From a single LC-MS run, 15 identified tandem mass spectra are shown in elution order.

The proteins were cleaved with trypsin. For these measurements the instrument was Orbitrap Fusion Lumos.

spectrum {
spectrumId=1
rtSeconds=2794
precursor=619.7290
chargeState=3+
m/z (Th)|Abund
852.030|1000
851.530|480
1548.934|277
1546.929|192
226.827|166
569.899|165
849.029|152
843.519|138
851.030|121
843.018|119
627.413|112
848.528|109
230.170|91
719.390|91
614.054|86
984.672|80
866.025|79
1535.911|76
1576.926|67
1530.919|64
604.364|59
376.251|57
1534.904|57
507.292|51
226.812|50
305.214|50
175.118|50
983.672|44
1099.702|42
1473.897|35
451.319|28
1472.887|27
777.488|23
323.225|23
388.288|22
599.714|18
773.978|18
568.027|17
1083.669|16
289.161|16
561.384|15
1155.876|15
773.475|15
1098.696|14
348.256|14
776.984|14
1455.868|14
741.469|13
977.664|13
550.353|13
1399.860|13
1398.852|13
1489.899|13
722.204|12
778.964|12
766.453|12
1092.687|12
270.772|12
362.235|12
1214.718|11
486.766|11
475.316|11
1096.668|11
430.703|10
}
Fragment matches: 175.118 y1 +R, 569.899 y4(2+) +VK[+304.2071]K[+304.2071], 627.413 y5(2+) +D, 741.469 y7(2+) +LD, 376.251 b1 +[+304.2071]-A, 604.364 b3 +LD, 719.390 b4 +D, 561.384 y4-17(2+), 348.256 a1, 614.054 prec-17(3+), 305.214 intact tag
What it could be: {"[+304.2071]-ALDDVK[+304.2071]K[+304.2071]R": "strong, 90%"}
Elemental formula: C64[13C]21H148N16[15N]6O22 | Precursor mass error: -0.7 ppm

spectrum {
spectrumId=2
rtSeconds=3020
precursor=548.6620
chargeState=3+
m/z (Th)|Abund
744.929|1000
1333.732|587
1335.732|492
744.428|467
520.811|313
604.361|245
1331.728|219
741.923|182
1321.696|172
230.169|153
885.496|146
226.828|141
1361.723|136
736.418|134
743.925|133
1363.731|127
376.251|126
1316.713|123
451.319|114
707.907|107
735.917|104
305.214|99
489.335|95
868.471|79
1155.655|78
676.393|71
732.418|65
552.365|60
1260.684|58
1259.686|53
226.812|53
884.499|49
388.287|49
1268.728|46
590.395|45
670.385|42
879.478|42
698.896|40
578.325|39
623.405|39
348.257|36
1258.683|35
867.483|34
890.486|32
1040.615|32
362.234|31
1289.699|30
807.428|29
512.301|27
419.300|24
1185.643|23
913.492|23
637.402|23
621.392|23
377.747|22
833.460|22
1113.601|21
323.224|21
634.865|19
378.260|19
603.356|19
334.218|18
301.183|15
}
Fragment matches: 377.747 y3(2+) +FK[+304.2071]R, 1040.615 y6 +QTG, 520.811 y6(2+), 1155.655 y7 +D, 578.325 y7(2+), 1268.728 y8 +L, 634.865 y8(2+), 376.251 b1 +[+304.2071]-A, 489.335 b2 +L, 604.361 b3 +D, 732.418 b4 +Q, 833.460 b5 +T, 890.486 b6 +G, 590.395 y2-17, 512.301 y6-17(2+), 348.257 a1, 305.214 intact tag
What it could be: {"[+304.2071]-ALDQTGFK[+304.2071]R": "very strong, 99%"}
Elemental formula: C61[13C]14H124N16[15N]4O20 | Precursor mass error: -0.6 ppm

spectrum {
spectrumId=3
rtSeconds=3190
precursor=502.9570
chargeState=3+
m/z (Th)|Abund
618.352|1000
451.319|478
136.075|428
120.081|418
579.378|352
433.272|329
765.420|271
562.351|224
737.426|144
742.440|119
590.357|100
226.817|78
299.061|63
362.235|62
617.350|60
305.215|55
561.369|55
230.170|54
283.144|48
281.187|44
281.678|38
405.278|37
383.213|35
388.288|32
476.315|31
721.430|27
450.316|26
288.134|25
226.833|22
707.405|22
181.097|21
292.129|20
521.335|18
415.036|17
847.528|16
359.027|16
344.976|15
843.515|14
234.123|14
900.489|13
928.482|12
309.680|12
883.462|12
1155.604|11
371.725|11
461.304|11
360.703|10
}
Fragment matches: 451.319 y1 +K[+304.2071], 579.378 y2 +Q, 742.440 y3 +Y, 371.725 y3(2+), 362.235 b1 +[+304.2071]-G, 433.272 b2 +A, 618.352 b4 +AN, 765.420 b5 +F, 928.482 b6 +Y, 561.369 y2-18, 562.351 y2-17, 281.678 y2-17(2+), 405.278 a2, 476.315 a3, 590.357 a4, 737.426 a5, 900.489 a6, 292.129 internal YQ, 120.081 imm F, 136.075 imm Y, 305.215 intact tag
What it could be: {"[+304.2071]-GAANFYQK[+304.2071]": "very strong, 99%"}
Elemental formula: C57[13C]14H109N13[15N]4O18 | Precursor mass error: +0.3 ppm

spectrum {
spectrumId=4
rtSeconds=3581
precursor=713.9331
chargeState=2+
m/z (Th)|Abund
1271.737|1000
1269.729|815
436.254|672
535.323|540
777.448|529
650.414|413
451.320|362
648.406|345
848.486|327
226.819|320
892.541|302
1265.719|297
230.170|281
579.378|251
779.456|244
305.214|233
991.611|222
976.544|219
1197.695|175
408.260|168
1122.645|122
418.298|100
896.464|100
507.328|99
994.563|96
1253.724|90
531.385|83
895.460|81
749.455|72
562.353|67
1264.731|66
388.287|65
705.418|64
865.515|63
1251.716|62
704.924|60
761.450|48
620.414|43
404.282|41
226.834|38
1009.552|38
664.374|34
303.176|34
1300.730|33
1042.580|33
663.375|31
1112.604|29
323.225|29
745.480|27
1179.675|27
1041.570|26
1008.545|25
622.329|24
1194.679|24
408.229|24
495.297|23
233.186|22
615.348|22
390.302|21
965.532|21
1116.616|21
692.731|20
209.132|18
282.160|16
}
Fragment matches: 451.320 y1 +K[+304.2071], 579.378 y2 +Q, 650.414 y3 +A, 779.456 y4 +E, 892.541 y5 +L, 991.611 y6 +V, 436.254 b1 +[+304.2071]-M, 535.323 b2 +V, 648.406 b3 +L, 777.448 b4 +E, 848.486 b5 +A, 976.544 b6 +Q, 562.353 y2-17, 761.450 y4-18, 408.260 a1, 507.328 a2, 620.414 a3, 749.455 a4, 704.924 prec-18(2+), 705.418 prec-17(2+), 305.214 intact tag
What it could be: {"[+304.2071]-MVLEAQK[+304.2071]": "very strong, 99%"}
Elemental formula: C51[13C]14H113N11[15N]4O17S | Precursor mass error: +0.4 ppm

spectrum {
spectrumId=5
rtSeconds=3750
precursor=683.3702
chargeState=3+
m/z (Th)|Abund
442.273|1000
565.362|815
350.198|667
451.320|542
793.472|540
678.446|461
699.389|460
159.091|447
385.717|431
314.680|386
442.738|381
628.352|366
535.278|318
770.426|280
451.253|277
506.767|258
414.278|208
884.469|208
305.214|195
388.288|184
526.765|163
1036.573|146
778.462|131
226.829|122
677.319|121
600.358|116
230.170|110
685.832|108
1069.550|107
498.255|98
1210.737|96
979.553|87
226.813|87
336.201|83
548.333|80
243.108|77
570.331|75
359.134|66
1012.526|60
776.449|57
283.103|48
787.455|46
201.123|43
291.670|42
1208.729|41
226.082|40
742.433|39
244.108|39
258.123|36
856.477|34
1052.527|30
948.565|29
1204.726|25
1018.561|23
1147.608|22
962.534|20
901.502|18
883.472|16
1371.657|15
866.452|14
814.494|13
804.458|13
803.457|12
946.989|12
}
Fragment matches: 451.320 y1 +K[+304.2071], 565.362 y2 +N, 678.446 y3 +L, 793.472 y4 +D, 979.553 y5 +W, 1036.573 y6 +G, 442.273 b1 +[+304.2071]-H, 628.352 b2 +W, 314.680 b2(2+), 699.389 b3 +A, 350.198 b3(2+), 770.426 b4 +A, 385.717 b4(2+), 884.469 b5 +N, 442.738 b5(2+), 1012.526 b6 +Q, 506.767 b6(2+), 1069.550 b7 +G, 535.278 b7(2+), 685.832 b9(2+) +WD, 548.333 y2-17, 776.449 y4-17, 962.534 y5-17, 1018.561 y6-18, 1147.608 y7-17, 866.452 b5-18, 498.255 b6-17(2+), 1052.527 b7-17, 526.765 b7-17(2+), 677.319 b9-17(2+), 414.278 a1, 600.358 a2, 742.433 a4, 856.477 a5, 243.108 internal NQ, 244.108 internal GW, 258.123 internal WA, 359.134 internal GWD, 159.091 imm W, 305.214 intact tag
What it could be: {"[+304.2071]-HWAANQGWDLNK[+304.2071]": "very strong, 99%"}
Elemental formula: C81[13C]14H140N22[15N]4O24 | Precursor mass error: +0.1 ppm

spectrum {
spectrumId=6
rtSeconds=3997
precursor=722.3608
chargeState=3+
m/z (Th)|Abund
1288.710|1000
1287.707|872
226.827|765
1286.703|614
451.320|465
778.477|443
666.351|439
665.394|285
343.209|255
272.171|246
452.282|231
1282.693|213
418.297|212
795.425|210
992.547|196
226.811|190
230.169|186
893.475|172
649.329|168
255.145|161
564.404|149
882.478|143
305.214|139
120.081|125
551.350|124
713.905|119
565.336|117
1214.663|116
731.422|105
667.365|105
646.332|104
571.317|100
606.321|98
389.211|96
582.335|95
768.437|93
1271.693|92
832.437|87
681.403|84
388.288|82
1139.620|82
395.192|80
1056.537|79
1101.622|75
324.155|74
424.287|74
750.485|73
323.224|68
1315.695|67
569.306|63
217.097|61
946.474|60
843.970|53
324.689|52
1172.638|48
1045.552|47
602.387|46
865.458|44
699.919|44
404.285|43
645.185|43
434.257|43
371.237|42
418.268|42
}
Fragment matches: 272.171 y2 +PR, 371.237 y3 +V, 646.332 y5 +M[+15.9949]Q, 832.437 y7 +SV, 946.474 y8 +N, 418.297 b1 +[+304.2071]-L, 565.336 b2 +M[+15.9949], 795.425 b4 +TE, 1056.537 b6 +FN, 255.145 y2-17, 582.335 y5-64, 681.403 y6-64, 768.437 y7-64, 882.478 y8-64, 731.422 b4-64, 120.081 imm F, 305.214 intact tag
What it could be: {"[+304.2071]-LM[+15.9949]TEFNYNSVM[+15.9949]QVPR": "strong, 90%"}
Elemental formula: C88[13C]7H150N22[15N]2O29S2 | Precursor mass error: -0.5 ppm
Probably co-isolated: [+304.2071]-FVNLPPEAPR (2+, m/z 722.42): 343.209 y3, 551.350 b2, 569.306 y5, 665.394 b3, 666.351 y6, 778.477 b4, 992.547 y9, 1101.622 b7

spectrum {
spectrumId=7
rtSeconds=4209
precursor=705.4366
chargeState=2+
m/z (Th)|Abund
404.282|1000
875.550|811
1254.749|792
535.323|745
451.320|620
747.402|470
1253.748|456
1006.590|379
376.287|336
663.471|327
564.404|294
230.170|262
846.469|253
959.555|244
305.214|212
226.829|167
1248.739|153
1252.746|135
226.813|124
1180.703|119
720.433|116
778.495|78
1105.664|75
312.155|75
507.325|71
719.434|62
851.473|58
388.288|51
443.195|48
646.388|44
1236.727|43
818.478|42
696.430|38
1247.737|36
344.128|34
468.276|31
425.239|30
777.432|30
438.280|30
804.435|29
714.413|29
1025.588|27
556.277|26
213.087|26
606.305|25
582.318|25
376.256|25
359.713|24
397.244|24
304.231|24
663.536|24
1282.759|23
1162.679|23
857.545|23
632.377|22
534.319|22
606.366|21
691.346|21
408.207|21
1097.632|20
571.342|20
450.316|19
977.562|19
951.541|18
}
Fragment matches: 451.320 y1 +K[+304.2071], 564.404 y2 +I, 663.471 y3 +V, 778.495 y4 +D, 875.550 y5 +P, 438.280 y5(2+), 1006.590 y6 +M, 404.282 b1 +[+304.2071]-V, 535.323 b2 +M, 632.377 b3 +P, 747.402 b4 +D, 846.469 b5 +V, 959.555 b6 +I, 857.545 y5-18, 376.287 a1, 507.325 a2, 818.478 a5, 696.430 prec-18(2+), 213.087 internal PD, 312.155 internal PDV, 344.128 internal MPD, 425.239 internal PDVI, 443.195 internal MPDV, 305.214 intact tag
What it could be: {"[+304.2071]-VMPDVIK[+304.2071]": "very strong, 99%"}
Elemental formula: C52[13C]14H114N10[15N]4O16S | Precursor mass error: -1.6 ppm

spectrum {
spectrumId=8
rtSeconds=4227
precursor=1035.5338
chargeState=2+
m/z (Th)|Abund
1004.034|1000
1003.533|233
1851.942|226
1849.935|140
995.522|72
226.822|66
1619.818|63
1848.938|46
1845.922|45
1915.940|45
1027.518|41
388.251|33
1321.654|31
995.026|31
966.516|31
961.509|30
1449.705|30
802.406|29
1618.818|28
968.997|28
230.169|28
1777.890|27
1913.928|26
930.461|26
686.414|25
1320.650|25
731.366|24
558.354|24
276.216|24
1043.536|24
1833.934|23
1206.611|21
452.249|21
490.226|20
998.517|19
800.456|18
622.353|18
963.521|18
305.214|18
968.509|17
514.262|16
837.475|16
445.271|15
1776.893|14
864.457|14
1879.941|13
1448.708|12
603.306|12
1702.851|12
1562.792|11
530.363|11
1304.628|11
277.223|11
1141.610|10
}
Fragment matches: 490.226 y4, 603.306 y5 +I, 731.366 y6 +Q, 802.406 y7 +A, 930.461 y8 +Q, 1043.536 y9 +L, 1206.611 y10 +Y, 1320.650 y11 +N, 1448.708 y12 +Q, 1618.818 y14 +GL, 452.249 b1 +[+304.2071]-M[+15.9949], 622.353 b3 +GL, 864.457 b5 +QN, 1027.518 b6 +Y, 445.271 b2-64, 558.354 b3-64, 686.414 b4-64, 800.456 b5-64, 963.521 b6-64, 1848.938 b13-17, 1003.533 prec-64(2+), 305.214 intact tag, 1321.654 y11+i
What it could be: {"[+304.2071]-M[+15.9949]GLQNYLQAQIREEG": "strong, 90%"}
Elemental formula: C82[13C]7H145N23[15N]2O29S | Precursor mass error: -0.3 ppm

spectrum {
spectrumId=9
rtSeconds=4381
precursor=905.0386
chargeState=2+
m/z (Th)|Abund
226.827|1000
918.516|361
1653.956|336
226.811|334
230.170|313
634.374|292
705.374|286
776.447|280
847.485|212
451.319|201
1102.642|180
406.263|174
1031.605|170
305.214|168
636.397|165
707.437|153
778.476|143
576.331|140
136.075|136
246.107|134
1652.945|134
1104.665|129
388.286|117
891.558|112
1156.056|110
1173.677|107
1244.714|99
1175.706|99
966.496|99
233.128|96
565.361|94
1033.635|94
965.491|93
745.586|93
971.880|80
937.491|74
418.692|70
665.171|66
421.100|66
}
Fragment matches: 451.319 y1 +K[+304.2071], 565.361 y2 +N, 636.397 y3 +A, 707.437 y4 +A, 778.476 y5 +A, 891.558 y6 +L, 1033.635 y8 +AA, 1104.665 y9 +A, 1175.706 y10 +A, 406.263 b1 +[+304.2071]-T, 634.374 b3 +LD, 776.447 b5 +AA, 847.485 b6 +A, 918.516 b7 +A, 1031.605 b8 +L, 1102.642 b9 +A, 1173.677 b10 +A, 1244.714 b11 +A, 305.214 intact tag
What it could be: {"[+304.2071]-TLDAAAALAAANK[+304.2071]": "very strong, 99%"}
Elemental formula: C67[13C]14H139N17[15N]4O24 | Precursor mass error: -1.5 ppm

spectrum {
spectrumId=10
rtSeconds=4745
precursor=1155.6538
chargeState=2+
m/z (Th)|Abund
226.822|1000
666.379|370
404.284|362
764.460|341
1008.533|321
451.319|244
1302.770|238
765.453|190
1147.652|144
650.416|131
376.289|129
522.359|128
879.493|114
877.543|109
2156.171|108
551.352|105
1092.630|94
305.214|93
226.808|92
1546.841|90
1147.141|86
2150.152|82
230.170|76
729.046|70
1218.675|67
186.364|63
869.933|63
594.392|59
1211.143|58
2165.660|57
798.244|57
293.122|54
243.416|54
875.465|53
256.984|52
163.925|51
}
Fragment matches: 451.319 y1 +K[+304.2071], 522.359 y2 +A, 650.416 y3 +Q, 764.460 y4 +N, 877.543 y5 +I, 1092.630 y7 +SQ, 1302.770 y9 +PL, 404.284 b1 +[+304.2071]-V, 551.352 b2 +F, 666.379 b3 +D, 765.453 b4 +V, 879.493 b5 +N, 1008.533 b6 +E, 1218.675 b8 +PL, 1546.841 b11 +SQI, 376.289 a1, 1147.141 prec-17(2+), 305.214 intact tag, 1147.652 prec-17(2+)+i
What it could be: {"[+304.2071]-VFDVNEPLSQINQAK[+304.2071]": "very strong, 99%"}
Elemental formula: C91[13C]14H170N22[15N]4O31 | Precursor mass error: +2.3 ppm

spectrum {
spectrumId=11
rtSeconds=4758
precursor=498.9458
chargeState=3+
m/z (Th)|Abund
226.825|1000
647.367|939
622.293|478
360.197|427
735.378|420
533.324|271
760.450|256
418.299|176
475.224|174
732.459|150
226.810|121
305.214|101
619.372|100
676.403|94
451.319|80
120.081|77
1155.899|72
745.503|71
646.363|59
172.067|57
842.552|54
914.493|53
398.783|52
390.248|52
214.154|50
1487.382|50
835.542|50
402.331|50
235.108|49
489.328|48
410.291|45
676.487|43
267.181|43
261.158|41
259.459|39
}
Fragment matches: 360.197 y3 +QGR, 475.224 y4 +D, 622.293 y5 +F, 735.378 y6 +L, 418.299 b1 +[+304.2071]-L, 533.324 b2 +D, 647.367 b3 +N, 760.450 b4 +I, 619.372 a3, 732.459 a4, 261.158 internal LF, 120.081 imm F, 305.214 intact tag
What it could be: {"[+304.2071]-LDNILFDQGR": "very strong, 99%"}
Elemental formula: C60[13C]7H108N16[15N]2O20 | Precursor mass error: -0.5 ppm

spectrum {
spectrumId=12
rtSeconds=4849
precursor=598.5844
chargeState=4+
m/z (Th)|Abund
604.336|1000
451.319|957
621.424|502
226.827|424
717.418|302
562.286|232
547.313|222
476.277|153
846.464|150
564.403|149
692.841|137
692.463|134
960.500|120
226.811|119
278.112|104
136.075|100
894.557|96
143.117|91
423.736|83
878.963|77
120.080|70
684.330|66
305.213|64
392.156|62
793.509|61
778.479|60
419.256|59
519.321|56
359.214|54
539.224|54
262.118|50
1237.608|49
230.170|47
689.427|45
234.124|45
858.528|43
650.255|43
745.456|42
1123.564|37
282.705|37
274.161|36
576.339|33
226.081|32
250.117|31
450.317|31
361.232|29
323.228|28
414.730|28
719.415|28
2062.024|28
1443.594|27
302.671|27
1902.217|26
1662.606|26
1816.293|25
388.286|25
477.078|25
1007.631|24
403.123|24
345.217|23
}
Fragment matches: 451.319 y1 +K[+304.2071], 564.403 y2 +L, 282.705 y2(2+), 621.424 y3 +G, 692.463 y4 +A, 793.509 y5 +T, 894.557 y6 +T, 1007.631 y7 +I, 419.256 b1 +[+304.2071]-N, 476.277 b2 +G, 547.313 b3 +A, 604.336 b4 +G, 717.418 b5 +I, 846.464 b6 +E, 960.500 b7 +N, 1123.564 b8 +Y, 1237.608 b9 +N, 519.321 a3, 576.339 a4, 689.427 a5, 234.124 internal NF-28, 250.117 internal NY-28, 262.118 internal NF, 278.112 internal NY, 392.156 internal NYN, 539.224 internal NYNF, 120.080 imm F, 136.075 imm Y, 305.213 intact tag
What it could be: {"[+304.2071]-NGAGIENYNFITTAGLK[+304.2071]": "very strong, 99%"}
Elemental formula: C95[13C]14H173N23[15N]4O32 | Precursor mass error: -0.3 ppm

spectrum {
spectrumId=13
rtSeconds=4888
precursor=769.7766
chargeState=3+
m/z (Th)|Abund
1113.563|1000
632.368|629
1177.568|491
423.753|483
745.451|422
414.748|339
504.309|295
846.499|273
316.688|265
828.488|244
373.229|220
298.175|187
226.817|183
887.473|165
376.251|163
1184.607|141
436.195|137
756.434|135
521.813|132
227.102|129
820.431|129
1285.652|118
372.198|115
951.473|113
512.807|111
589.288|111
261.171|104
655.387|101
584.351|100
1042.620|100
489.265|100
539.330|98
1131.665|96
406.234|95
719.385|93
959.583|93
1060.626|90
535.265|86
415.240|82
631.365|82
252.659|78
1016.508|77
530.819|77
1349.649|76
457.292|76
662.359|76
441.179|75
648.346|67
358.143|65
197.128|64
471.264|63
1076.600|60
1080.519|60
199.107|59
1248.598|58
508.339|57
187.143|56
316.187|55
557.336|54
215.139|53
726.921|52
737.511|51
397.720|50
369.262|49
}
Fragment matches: 508.339 y2 +GK[+304.2071], 737.511 b1 +[+304.2071]-K[+304.2071], 369.262 b1(2+), 539.330 b4(2+) +PQD, 726.921 b7(2+) +LFD, 1060.626 b4-17, 530.819 b4-17(2+)
What it could be: {"[+304.2071]-K[+304.2071]PQDLFDEFAGK[+304.2071]": "strong, 90%"}
Elemental formula: C88[13C]21H170N18[15N]6O29 | Precursor mass error: -0.5 ppm
Probably co-isolated: [+304.2071]-AQQLTLTAPEMTALVGGM[+15.9949]R (3+, m/z 770.08): 436.195 y4, 504.309 b2, 535.265 y5, 632.368 b3, 648.346 y6, 719.385 y7, 745.451 b4, 820.431 y8, 846.499 b5, 951.473 y9, 959.583 b6, 1080.519 y10, 1131.665 b8, 1177.568 y11, 1248.598 y12, 1349.649 y13

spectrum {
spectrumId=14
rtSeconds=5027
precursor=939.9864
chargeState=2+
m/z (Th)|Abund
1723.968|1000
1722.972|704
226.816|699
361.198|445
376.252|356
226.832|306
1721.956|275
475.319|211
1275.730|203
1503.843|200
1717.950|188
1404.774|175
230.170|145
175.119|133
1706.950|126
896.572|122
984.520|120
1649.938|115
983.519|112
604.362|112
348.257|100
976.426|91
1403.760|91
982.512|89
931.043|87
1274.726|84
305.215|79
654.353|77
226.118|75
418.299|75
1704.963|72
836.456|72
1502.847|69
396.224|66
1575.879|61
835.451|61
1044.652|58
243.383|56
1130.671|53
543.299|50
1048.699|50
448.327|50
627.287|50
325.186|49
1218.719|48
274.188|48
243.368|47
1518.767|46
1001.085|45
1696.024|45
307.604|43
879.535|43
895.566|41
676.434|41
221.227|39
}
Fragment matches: 175.119 y1 +R, 361.198 y2 +W, 976.426 y9, 418.299 b1 +[+304.2071]-I, 475.319 b2 +G, 1403.760 b12, 1518.767 b13 +D, 627.287 y5-17, 305.215 intact tag
What it could be: {"[+304.2071]-IGLSLDGGMSPADWR": "strong, 90%"}
Elemental formula: C76[13C]7H132N20[15N]2O25S | Precursor mass error: -2.5 ppm
Probably co-isolated: [+304.2071]-AVEGSSFPQVALLVR (2+, m/z 939.04): 274.188 y2, 604.362 b3, 835.451 b6, 895.566 y8, 982.512 b7

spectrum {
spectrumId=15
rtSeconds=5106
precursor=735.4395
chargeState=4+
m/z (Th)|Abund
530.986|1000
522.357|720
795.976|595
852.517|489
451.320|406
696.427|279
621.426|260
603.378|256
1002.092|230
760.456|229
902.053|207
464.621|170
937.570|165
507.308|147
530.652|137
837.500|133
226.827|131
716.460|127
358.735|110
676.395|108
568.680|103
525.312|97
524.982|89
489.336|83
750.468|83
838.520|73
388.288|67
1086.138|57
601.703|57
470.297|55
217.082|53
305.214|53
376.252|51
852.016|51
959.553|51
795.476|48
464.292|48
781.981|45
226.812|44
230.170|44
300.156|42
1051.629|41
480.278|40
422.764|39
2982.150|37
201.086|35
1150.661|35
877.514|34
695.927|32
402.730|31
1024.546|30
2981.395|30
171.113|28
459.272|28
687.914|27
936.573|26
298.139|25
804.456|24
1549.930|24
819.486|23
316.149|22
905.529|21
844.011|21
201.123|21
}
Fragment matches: 451.320 y1 +K[+304.2071], 522.357 y2 +A, 621.426 y3 +V, 750.468 y4 +E, 837.500 y5 +S, 936.573 y6 +V, 376.252 b1 +[+304.2071]-A, 489.336 b2 +L, 603.378 b3 +N, 716.460 b4 +L, 959.553 b6 +QD, 696.427 b7(2+) +K[+304.2071], 760.456 b8(2+) +Q, 795.976 b9(2+) +A, 852.517 b10(2+) +I, 902.053 b11(2+) +V, 937.570 b12(2+) +A, 1002.092 b13(2+) +E, 1051.629 b14(2+) +V, 819.486 y5-18, 687.914 b7-17(2+), 844.011 b10-17(2+), 1086.138 b15-18(2+), 1150.661 b16-18(2+), 171.113 internal VA, 201.086 internal AE, 217.082 internal SE, 298.139 internal EVS-18, 300.156 internal VAE, 316.149 internal EVS, 676.395 internal QDK[+304.2071], 804.456 internal QDK[+304.2071]Q, 305.214 intact tag
What it could be: {"[+304.2071]-ALNLQDK[+304.2071]QAIVAEVSEVAK[+304.2071]": "very strong, 99%"}
Elemental formula: C112[13C]21H227N27[15N]6O39 | Precursor mass error: -1.1 ppm